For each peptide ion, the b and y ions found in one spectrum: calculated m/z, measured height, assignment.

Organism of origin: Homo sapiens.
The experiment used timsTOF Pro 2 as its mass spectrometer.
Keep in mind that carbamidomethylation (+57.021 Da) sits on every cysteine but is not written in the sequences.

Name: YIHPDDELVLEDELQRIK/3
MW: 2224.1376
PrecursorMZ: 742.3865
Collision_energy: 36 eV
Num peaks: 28
393.745 50 y6++
414.214 27 b3
416.298 43 y3
451.259 60 y7++
492.227 44 b8++
515.780 55 y8++
541.761 41 b9++
544.357 4 y4
572.322 52 y9++
621.856 7 y10++
657.441 57 y5
742.920 48 y12++
786.483 12 y6
800.433 35 y13++
857.947 50 y14++
870.363 18 b7
901.510 55 y7
906.473 55 y15++
975.002 52 y16++
983.447 100 b8
983.481 31 b16++
1030.553 4 y8
1031.544 35 y17++
1082.515 17 b9
1143.637 15 y9
1195.599 22 b10
1242.705 55 y10
1355.789 14 y11

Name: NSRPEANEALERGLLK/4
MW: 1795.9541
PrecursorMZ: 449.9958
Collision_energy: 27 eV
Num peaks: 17
358.183 61 b3
358.227 92 y6++
414.769 39 y7++
430.302 62 y4
450.287 89 y8++
514.809 69 y9++
584.279 32 b5
586.404 42 y5
655.316 69 b6
715.446 100 y6
720.396 83 y13++
769.390 84 b14++
828.530 79 y7
899.567 31 y8
1028.610 43 y9
1142.653 36 y10
1342.733 48 y12

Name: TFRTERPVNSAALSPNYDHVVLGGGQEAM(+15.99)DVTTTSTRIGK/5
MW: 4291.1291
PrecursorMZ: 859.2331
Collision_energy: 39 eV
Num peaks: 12
482.775 78 y9++
532.309 67 y10++
574.367 40 y5
589.822 100 y11++
635.315 38 b5
661.399 45 y6
698.859 72 y13++
863.495 77 y8
912.941 72 y18++
964.542 29 y9
1063.611 29 y10
1178.096 43 b21++

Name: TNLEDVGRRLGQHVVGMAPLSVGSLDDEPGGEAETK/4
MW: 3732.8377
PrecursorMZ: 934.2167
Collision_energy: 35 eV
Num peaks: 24
377.203 58 y3
394.693 83 y8++
448.240 87 y4
458.225 6 b4
630.783 73 y12++
634.304 53 y6
674.299 100 y13++
691.326 33 y7
702.810 25 y14++
752.344 60 y15++
788.378 93 y8
788.421 25 b14++
917.421 52 y9
936.447 13 y19++
967.505 5 b18++
1032.448 26 y10
1072.573 79 b20++
1080.012 53 y22++
1116.089 72 b21++
1129.547 44 y23++
1147.475 32 y11
1165.624 36 b22++
1260.559 41 y12
1503.681 5 y15

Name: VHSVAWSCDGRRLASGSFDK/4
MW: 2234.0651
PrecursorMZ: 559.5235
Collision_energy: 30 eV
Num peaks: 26
237.135 100 b2
262.140 38 y2
324.167 37 b3
409.208 26 y3
423.235 22 b4
490.762 42 y9++
494.272 3 b5
496.240 28 y4
553.262 23 y5
597.323 65 y11++
640.294 19 y6
654.836 24 y12++
680.352 23 b6
706.336 49 b12++
711.331 7 y7
762.878 31 b13++
767.383 24 b7
778.368 52 y14++
824.415 19 y8
870.423 28 b16++
871.407 26 y15++
906.926 49 y16++
913.939 32 b17++
927.414 38 b8
956.460 30 y17++
1042.441 21 b9

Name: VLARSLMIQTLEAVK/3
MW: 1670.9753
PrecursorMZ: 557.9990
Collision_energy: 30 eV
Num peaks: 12
446.261 69 y4
559.345 87 y5
640.414 41 b6
660.393 78 y6
730.419 92 y13++
771.455 64 b7
786.961 100 y14++
788.451 72 y7
884.539 69 b8
901.535 54 y8
1012.597 19 b9
1226.729 60 b11

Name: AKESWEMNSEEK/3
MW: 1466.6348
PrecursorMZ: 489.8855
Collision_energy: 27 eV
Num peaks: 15
276.155 45 y2
329.182 58 b3
369.160 30 y6++
416.214 47 b4
492.230 51 y4
602.293 60 b5
606.273 85 y5
661.272 42 b11++
698.806 33 y11++
731.336 100 b6
737.313 52 y6
862.376 31 b7
866.356 43 y7
976.419 42 b8
1052.435 41 y8

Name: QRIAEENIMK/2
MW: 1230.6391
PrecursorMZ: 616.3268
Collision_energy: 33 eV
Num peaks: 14
278.153 63 y2
285.167 47 b2
391.237 48 y3
469.288 44 b4
505.280 44 y4
598.331 41 b5
634.323 54 y5
727.373 40 b6
763.365 48 y6
841.416 100 b7
947.487 62 y8
954.500 56 b8
1085.541 39 b9
1103.588 25 y9

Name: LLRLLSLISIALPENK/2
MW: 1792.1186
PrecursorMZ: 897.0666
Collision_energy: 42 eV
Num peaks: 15
261.156 86 y2
487.251 100 y4
600.335 27 y5
609.445 34 b5
671.372 57 y6
696.477 42 b6
809.561 54 b7
871.488 50 y8
922.645 38 b8
1009.677 16 b9
1097.656 43 y10
1122.761 48 b10
1193.798 31 b11
1306.882 66 b12
1532.977 51 b14

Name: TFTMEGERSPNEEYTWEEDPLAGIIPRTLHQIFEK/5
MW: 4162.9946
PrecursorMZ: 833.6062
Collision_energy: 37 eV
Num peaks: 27
249.123 50 b2
423.224 62 y3
536.308 25 y4
610.254 40 b5
691.401 49 y11++
747.943 29 y12++
754.820 49 b13++
776.454 70 y13++
796.318 54 b7
801.425 29 y6
811.972 90 y14++
836.351 35 b14++
868.515 61 y15++
886.875 47 b15++
917.041 54 y16++
974.554 100 y17++
979.915 17 b16++
1039.076 86 y18++
1039.451 22 b9
1044.436 56 b17++
1103.597 61 y19++
1108.958 6 b18++
1166.471 53 b19++
1171.658 37 y9
1196.637 33 y20++
1268.711 14 y10
1671.696 33 b14

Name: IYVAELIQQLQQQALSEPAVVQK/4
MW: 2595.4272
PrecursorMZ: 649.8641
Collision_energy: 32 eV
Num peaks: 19
321.203 71 y6++
374.240 45 y3
376.223 27 b3
447.260 56 b4
576.303 65 b5
641.398 48 y6
689.387 67 b6
713.388 51 y13++
769.930 34 y14++
770.441 17 y7
802.471 57 b7
833.960 49 y15++
857.473 56 y8
970.557 56 y9
1041.594 22 y10
1058.588 100 b9
1171.672 27 b10
1297.711 27 y12
1425.770 23 y13

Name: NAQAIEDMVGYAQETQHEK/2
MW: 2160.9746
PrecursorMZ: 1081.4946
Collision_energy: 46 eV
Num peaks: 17
385.183 94 b4
413.214 74 y3
498.267 90 b5
627.310 92 b6
642.321 85 y5
742.337 69 b7
771.363 68 y6
873.377 68 b8
899.422 33 y7
970.459 100 y8
972.445 79 b9
1133.522 68 y9
1190.544 38 y10
1192.530 45 b11
1263.567 96 b12
1289.612 47 y11
1621.716 55 b15

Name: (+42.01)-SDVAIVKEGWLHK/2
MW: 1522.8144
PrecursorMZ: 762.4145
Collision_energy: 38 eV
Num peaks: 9
344.145 98 b3
415.182 88 b4
528.266 45 b5
583.335 20 y4
627.335 88 b6
640.357 94 y5
897.494 71 y7
996.562 100 y8
1180.684 70 y10